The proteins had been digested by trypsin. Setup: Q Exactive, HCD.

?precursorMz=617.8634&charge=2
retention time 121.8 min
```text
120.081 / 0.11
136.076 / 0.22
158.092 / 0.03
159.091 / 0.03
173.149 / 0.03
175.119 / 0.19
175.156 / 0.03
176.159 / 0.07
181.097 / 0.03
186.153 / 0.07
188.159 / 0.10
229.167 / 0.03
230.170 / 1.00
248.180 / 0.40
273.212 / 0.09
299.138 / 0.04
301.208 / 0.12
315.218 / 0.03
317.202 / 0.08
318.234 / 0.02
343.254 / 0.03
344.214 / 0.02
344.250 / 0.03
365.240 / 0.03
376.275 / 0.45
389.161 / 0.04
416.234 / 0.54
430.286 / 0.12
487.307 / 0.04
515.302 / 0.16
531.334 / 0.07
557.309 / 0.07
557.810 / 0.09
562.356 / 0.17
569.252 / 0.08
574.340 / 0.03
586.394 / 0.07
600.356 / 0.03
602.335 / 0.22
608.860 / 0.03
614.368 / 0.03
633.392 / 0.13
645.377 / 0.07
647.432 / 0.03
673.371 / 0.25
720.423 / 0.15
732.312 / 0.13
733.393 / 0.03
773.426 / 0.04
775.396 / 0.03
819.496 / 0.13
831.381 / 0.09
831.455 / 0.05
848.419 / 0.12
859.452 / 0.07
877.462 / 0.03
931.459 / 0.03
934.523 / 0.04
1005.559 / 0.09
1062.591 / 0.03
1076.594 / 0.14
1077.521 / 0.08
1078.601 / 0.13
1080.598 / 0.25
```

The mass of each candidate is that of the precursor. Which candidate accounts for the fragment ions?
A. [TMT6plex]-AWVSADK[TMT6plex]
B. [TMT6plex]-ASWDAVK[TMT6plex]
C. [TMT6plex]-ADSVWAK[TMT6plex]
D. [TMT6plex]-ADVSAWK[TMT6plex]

Chosen: D ([TMT6plex]-ADVSAWK[TMT6plex]). Count of matched b and y ions: 4 for A, 4 for B, 8 for C and 12 for D.

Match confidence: almost certain, 99%
Ions assigned: 376.275 y1 | 562.356 y2 | 633.392 y3 | 720.423 y4 | 819.496 y5 | 934.523 y6 | 301.208 b1 | 416.234 b2 | 515.302 b3 | 602.335 b4 | 673.371 b5 | 859.452 b6 | 273.212 a1 | 487.307 a3 | 574.340 a4 | 645.377 a5 | 831.455 a6 | 608.860 parent-H2O++ | 159.091 imm. W | 230.170 cleaved tag
Probably co-isolated: [TMT6plex]-SLTSEDSAVYYC[Carbamidomethyl]AR (3+), giving 175.119 y1 | 430.286 b2 | 531.334 b3 | 569.252 y4 | 732.312 y5 | 831.381 y6